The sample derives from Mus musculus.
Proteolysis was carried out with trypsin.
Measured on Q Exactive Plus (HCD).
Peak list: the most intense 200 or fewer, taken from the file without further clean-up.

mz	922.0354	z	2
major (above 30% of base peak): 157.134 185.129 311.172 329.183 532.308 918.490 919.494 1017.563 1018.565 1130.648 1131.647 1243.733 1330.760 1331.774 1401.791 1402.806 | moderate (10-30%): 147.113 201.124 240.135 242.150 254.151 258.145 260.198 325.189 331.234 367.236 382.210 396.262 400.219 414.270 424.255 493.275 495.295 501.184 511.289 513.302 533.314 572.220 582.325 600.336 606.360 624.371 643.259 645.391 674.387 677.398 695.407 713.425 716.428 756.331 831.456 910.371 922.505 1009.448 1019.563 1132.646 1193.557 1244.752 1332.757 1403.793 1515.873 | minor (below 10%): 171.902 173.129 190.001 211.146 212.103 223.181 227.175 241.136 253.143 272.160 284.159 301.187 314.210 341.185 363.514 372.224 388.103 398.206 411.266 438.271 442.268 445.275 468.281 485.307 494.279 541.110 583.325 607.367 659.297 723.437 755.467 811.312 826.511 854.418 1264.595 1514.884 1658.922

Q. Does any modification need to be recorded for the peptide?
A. No, none.

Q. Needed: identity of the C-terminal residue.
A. Lysine (K)

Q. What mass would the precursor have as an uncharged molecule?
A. (m/z − 1.00728) × 2 = 1842.056 Da.

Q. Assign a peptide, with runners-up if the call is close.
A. AIGSLASLLVSDALSNALK [99%]

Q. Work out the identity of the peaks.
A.
y1	147.11
y2	260.20
y3	331.23
y4	445.28
y5	532.31
y6	645.39
y7	716.43
y8	831.46
y9	918.49
y10	1017.56
y11	1130.65
y12	1243.73
y13	1330.76
y14	1401.79
y15	1514.88
y17	1658.92
b2	185.13
b3	242.15
b4	329.18
b5	442.27
b6	513.30
b7	600.34
b8	713.43
b9	826.51
y3-NH3	314.21
b4-H2O	311.17
b5-H2O	424.26
b6-H2O	495.30
b7-H2O	582.33
b8-H2O	695.41
a2	157.13
a4	301.19
a5	414.27
a6	485.31
internal SL-CO	173.13
internal SL	201.12
internal LL	227.18
internal IGS-H2O	240.14
internal SLA-H2O	254.15
internal IGS	258.15
internal SLA	272.16
internal IGS-H2O+i	241.14
y5+i	533.31
b7-H2O+i	583.33
y9+i	919.49
y10+i	1018.57
y10+2i	1019.56
y11+i	1131.65
y11+2i	1132.65
y13+i	1331.77
y14+i	1402.81

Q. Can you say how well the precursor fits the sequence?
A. theoretical_mz=922.0304; error=+5.4 ppm.

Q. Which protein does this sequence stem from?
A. A kinase anchor protein 11 (Akap11, E9Q777), residues 606 to 624.

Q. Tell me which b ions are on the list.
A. b2, b3, b4, b5, b6, b7, b8 and b9.

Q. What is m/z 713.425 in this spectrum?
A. m/z 713.425 corresponds to b8, i.e. the first 8 residues (AIGSLASL), charge 1+.